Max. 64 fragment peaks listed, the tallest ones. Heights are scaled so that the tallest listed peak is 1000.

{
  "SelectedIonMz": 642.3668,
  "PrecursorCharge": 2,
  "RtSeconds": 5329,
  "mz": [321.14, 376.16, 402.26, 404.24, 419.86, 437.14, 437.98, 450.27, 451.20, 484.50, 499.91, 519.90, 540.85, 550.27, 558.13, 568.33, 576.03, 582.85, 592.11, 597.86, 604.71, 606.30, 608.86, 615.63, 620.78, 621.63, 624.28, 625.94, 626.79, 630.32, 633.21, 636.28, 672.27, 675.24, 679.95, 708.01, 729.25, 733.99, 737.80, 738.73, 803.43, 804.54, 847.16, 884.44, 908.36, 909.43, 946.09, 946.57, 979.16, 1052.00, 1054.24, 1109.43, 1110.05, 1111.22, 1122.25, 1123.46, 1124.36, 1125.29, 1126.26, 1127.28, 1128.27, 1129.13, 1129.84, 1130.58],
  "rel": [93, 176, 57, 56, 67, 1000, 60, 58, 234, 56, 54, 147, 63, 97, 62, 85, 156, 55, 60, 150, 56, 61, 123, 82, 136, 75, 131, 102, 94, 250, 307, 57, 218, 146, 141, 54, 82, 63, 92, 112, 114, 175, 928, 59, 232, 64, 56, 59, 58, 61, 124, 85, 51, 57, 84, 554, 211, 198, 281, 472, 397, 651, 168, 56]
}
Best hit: [TMTpro]-ASIVGDVYR
ID confidence: high, 99%
Mods: a TMTpro tag on the N-terminus | Cleavages seen: 6 of 8
Fragment annotation: 376.16 is b1+; 437.14 is y3+; 437.98 is y3+ iso1; 558.13 is b3-H2O+; 576.03 is b3+; 592.11 is y5-NH3+; 633.21 is p-H2O++; 675.24 is b4+; 847.16 is b6+; 908.36 is y8+; 909.43 is y8+ iso1; 946.57 is b7+; 1109.43 is b8+

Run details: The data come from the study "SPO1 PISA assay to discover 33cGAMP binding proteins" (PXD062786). The sample was taken from Bacillus phage SPO1. The sample: material: phage-infected cell lysate; extract: soluble protein after heat treatment (PISA); multiplexed conditions: buffer control, 3′3′-cGAMP 200 µM, 3′3′-cGG 200 µM; heat gradient 48–58 °C. Digestion: trypsin. Mass spectrometer: Orbitrap Eclipse. Fragmentation method: CID. The fragment scans are low resolution (about ±0.5 m/z).